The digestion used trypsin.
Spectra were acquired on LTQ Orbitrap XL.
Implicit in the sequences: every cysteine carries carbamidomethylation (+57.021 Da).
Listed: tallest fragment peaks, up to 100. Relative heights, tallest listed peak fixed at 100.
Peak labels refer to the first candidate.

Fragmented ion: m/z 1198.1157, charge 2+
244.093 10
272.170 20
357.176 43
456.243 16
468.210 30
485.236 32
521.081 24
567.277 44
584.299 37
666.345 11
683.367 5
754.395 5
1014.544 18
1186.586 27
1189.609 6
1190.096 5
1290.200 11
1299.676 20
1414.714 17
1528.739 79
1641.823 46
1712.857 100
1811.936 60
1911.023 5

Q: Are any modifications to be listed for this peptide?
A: No modifications to list.

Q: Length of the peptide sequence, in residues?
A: 22 residues in total.

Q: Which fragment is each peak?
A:
1014.544	y9
1186.586	y11
1299.676	y12
1414.714	y13
1528.739	y14
1641.823	y15
1712.857	y16
1811.936	y17
1911.023	y18
244.093	b2
357.176	b3
485.236	b4
584.299	b5
683.367	b6
754.395	b7
468.210	b4-NH3
567.277	b5-NH3
666.345	b6-NH3
1189.609	parent-NH3^2
456.243	internal DLQV

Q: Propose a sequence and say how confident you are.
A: QDLQVVAINDLGDSTMNAHLLK 99%

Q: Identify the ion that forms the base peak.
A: The ion y16 accounts for m/z 1712.857: the last 16 residues (AINDLGDSTMNAHLLK), charge 1+.

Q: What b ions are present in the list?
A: b2, b3, b4, b5, b6 and b7.

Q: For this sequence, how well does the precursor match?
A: Error in ppm: -1.9 (calculated m/z 1198.1179).

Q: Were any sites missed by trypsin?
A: Missed cleavages: none.